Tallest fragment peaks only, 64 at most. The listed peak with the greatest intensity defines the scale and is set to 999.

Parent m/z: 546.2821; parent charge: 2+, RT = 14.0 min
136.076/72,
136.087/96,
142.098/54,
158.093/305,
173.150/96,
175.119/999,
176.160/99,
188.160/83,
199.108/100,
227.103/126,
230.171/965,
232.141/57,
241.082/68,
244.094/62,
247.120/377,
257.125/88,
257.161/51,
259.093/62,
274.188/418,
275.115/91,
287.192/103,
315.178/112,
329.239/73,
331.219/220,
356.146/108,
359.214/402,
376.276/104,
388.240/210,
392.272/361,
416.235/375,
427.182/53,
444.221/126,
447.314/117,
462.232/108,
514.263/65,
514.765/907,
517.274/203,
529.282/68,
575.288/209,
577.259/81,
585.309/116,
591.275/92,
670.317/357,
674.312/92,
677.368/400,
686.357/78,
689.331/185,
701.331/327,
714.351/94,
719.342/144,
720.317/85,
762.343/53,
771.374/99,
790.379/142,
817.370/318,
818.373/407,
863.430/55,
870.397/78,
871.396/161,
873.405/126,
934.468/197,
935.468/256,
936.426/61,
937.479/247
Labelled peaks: 158.093: y1-NH3+, 175.119: y1+, 230.171: tag ion, 257.161: y2-NH3+, 274.188: y2+, 331.219: a1+, 359.214: b1+, 517.274: y4+, 575.288: b3+, 689.331: b4+, 790.379: a5+, 818.373: b5+
Shortlist:
1. [TMT6plex]-ETDNEVR | probable, 90%
Modifications: a TMT 6/10/11-plex tag on the N-terminus
Calculated mass: 1090.5458 Da
Share of listed intensity explained: 36%
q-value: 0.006
Source protein: NEDD4-like E3 ubiquitin-protein ligase WWP1 (Wwp1, Q8BZZ3)

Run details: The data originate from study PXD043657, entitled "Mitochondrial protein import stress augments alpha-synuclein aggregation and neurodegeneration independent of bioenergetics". Sample: Mus musculus. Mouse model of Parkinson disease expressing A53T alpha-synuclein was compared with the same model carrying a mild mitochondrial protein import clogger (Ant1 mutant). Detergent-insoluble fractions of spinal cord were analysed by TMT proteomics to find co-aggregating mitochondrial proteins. Digest: trypsin. Instrument = Orbitrap Fusion Lumos.